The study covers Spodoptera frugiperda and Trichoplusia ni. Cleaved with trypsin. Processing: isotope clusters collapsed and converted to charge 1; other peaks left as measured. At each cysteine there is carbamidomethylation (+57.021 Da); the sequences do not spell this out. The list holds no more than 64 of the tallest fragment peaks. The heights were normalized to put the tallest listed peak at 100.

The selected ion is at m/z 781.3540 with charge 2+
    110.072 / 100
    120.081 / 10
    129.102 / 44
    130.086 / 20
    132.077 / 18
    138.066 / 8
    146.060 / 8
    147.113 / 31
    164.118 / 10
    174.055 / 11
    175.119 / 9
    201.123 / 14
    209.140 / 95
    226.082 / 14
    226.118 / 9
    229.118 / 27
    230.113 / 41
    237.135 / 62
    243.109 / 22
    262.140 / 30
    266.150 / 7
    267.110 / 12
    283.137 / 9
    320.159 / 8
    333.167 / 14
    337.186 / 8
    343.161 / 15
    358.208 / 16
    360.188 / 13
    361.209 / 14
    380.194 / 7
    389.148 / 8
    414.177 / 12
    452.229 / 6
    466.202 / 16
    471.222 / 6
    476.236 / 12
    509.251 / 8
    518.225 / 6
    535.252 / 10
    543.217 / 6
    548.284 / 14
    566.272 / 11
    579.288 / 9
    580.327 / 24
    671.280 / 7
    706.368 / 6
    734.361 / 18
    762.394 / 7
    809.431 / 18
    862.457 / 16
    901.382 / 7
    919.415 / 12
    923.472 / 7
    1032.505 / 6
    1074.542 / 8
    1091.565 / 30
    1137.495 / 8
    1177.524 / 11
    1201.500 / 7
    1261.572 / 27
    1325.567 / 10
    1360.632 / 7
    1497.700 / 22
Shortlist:
1) HVNDLSM[Oxidation]CLDVDK, confident
Elemental formula: C63H104N18O24S2; Calculated mass: 1560.6912 Da; Error: +1.4 ppm; Cleavages seen: 7 of 12; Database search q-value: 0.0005; Observed mass: 1560.693 Da; Order taken from the database: H1-V2, N3-D4, S6-L9
What each peak is: y1 = 147.11 | y2 = 262.14 | y3 = 361.21 | y4 = 476.24 | y11 = 1325.57 | b2 = 237.14 | b4 = 466.20 | b5 = 579.29 | b10 = 1201.50 | y1-H2O = 129.10 | y1-NH3 = 130.09 | y8-CH4SO = 919.42 | y9-CH4SO = 1032.51 | y11-CH4SO = 1261.57 | y12-CH4SO = 1360.63 | b3-H2O = 333.17 | b10-CH4SO = 1137.50 | a2 = 209.14 | NDL internal = 343.16 | CLD internal = 389.15 | H immonium = 110.07